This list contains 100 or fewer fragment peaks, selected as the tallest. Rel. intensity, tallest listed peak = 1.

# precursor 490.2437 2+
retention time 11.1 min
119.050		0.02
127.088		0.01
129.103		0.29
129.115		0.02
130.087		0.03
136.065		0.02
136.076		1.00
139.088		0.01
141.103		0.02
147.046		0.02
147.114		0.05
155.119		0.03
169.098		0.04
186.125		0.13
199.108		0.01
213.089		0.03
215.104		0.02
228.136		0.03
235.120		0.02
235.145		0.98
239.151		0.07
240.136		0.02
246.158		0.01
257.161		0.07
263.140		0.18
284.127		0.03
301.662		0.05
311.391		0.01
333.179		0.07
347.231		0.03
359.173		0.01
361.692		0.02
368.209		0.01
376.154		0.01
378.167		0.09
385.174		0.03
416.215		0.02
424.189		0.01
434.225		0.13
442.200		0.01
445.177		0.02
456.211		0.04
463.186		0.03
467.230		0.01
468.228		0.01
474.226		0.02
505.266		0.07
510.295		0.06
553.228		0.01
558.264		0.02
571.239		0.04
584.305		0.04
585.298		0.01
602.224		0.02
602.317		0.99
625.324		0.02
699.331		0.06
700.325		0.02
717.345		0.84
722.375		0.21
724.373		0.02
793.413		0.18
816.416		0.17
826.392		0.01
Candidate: YVDPATGEK (0.99)
Formula: C43H66N10O16
Calculated monoisotopic mass: 978.4658 Da
Precursor error: +7.2 ppm
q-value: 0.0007
Neutral mass: 978.473 Da
Peaks accounted for: 129.103 [y1-H2O]; 130.087 [y1-NH3]; 136.076 [imm Y]; 141.103 [int. PA-CO]; 147.114 [y1]; 169.098 [int. PA]; 213.089 [int. DP]; 215.104 [int. VD]; 235.145 [a2]; 263.140 [b2]; 284.127 [int. DPA]; 301.662 [y6++]; 333.179 [y3]; 359.173 [y7++]; 378.167 [b3]; 385.174 [int. DPAT]; 416.215 [y4-H2O]; 434.225 [y4]; 456.211 [int. PATGE]; 505.266 [y5]; 584.305 [y6-H2O]; 602.317 [y6]; 699.331 [y7-H2O]; 700.325 [y7-NH3]; 717.345 [y7]; 816.416 [y8]

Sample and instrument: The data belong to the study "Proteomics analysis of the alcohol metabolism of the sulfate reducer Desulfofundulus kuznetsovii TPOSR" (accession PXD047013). Sample organism: Desulfofundulus sp. TPOSR. Conditions of this sample: strain: TPOSR (DSM 110707); genome: GCF_011393055.1; material: cells; treatment: methanol (20 mM) as electron donor; time: mid-exponential phase. Digestion was done with trypsin. MS2 spectra: HCD, acquired on Orbitrap Exploris 480.